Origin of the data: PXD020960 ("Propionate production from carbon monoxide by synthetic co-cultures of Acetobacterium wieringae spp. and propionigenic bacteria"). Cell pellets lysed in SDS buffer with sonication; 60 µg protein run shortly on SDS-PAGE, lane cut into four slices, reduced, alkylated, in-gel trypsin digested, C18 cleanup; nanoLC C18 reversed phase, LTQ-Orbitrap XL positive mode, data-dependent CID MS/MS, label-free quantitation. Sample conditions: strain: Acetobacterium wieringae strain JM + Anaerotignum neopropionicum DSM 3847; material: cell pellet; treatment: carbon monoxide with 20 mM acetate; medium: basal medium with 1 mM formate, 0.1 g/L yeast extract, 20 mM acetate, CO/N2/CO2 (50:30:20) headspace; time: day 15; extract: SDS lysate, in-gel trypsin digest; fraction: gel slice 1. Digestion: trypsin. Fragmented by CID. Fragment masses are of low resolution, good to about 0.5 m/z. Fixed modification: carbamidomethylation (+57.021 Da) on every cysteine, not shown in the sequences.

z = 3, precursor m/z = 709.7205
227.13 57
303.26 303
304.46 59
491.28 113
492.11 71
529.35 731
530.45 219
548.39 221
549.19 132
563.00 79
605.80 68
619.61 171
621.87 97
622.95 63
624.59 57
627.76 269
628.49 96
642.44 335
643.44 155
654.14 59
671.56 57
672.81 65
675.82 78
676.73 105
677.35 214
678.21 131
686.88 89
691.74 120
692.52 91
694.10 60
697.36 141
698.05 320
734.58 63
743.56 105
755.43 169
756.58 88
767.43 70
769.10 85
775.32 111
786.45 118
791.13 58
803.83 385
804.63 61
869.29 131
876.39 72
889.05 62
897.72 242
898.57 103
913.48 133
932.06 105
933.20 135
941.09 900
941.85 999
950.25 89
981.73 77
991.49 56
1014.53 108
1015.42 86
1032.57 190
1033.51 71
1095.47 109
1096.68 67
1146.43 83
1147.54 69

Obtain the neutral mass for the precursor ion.
2126.140 Da; that is (m/z − 1.00728) times 3.

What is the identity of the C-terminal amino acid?
R, that is, arginine.

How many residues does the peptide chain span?
The peptide has 20 residues.

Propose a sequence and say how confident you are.
VFSGMGKPIDGGPEIIPEKR (90%)

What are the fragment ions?
mz,ion
941.09,y18++
529.35,y4+
803.83,y15++
642.44,y5+
303.26,y2+
627.76,y18+++
897.72,y17++
548.39,y10++
530.45,y4+ iso1
1032.57,b10+
755.43,y6+
643.44,y5+ iso1
869.29,y16++
786.45,b8-H2O+
491.28,y8++
775.32,y14++
1014.53,y19++ or b10-H2O+
676.73,y19+++
743.56,b15++
932.06,y18-H2O++
686.88,b14++
756.58,y6+ iso1
981.73,y8+
1033.51,b10+ iso1
605.80,y11++
734.58,b15-H2O++
791.13,b16-H2O++